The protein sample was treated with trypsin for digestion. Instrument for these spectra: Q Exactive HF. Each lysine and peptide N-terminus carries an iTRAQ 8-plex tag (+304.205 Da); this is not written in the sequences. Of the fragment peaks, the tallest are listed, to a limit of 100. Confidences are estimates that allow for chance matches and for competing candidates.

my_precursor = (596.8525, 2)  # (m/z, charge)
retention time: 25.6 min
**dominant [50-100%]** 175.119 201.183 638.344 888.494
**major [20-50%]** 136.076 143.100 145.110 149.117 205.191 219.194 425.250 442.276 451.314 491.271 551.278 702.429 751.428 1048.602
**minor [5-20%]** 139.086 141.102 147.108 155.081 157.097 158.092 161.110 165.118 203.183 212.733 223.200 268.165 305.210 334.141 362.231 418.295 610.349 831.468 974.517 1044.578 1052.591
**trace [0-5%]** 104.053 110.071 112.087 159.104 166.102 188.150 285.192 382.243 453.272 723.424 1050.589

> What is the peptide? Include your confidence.
GEFIPGLR
Posterior probability: 99%

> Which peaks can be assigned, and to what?
112.087 [imm. R-NH3] | 158.092 [y1-NH3] | 175.119 [y1] | 268.165 [internal IPG] | 305.210 [cleaved tag] | 362.231 [b1] | 425.250 [y4-NH3] | 442.276 [y4] | 491.271 [b2] | 610.349 [a3] | 638.344 [b3] | 702.429 [y6] | 751.428 [b4] | 831.468 [y7]

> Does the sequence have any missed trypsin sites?
Count: 0.